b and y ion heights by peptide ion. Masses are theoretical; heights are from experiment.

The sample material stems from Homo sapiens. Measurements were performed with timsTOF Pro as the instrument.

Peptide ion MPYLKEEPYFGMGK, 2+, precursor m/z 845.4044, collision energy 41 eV
204.134	59	y2
335.175	84	y3
392.164	63	b3
505.248	17	b4
539.265	14	y5
633.343	17	b5
799.381	100	y7
928.423	17	y8
1057.466	16	y9
1151.544	34	b9

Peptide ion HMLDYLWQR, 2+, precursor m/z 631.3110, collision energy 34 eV
269.107	86	b2
303.178	100	y2
382.191	25	b3
489.257	14	y3
497.218	58	b4
602.341	61	y4
660.281	41	b5
765.404	72	y5
773.365	42	b6
880.431	13	y6
993.515	49	y7
1087.503	33	b8
1124.556	40	y8

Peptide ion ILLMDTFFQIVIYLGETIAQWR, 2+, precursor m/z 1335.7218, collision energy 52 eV
361.198	18	y2
471.300	16	b4
489.257	64	y3
560.294	100	y4
673.378	68	y5
774.426	30	y6
834.443	75	b7
960.490	17	y8
981.511	79	b8
1109.570	45	b9
1236.637	36	y10
1434.807	14	b12
1448.790	16	y12

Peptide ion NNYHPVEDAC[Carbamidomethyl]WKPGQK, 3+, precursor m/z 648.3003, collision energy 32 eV
229.093	32	b2
275.171	58	y2
332.193	37	y3
392.156	38	b3
427.693	31	b7^2
429.246	90	y4
452.229	100	y7^2
485.207	20	b8^2
487.747	57	y8^2
520.725	32	b9^2
529.215	68	b4
557.341	40	y5
609.782	35	y10^2
626.268	32	b5
659.316	78	y11^2
707.843	60	y12^2
725.337	18	b6
743.420	26	y6
776.372	39	y13^2
834.865	42	b14^2
854.379	40	b7
857.904	46	y14^2
898.894	23	b15^2
903.451	32	y7
914.925	19	y15^2
969.406	34	b8
974.488	41	y8
1040.443	10	b9
1200.474	20	b10
1218.557	17	y10
1386.553	28	b11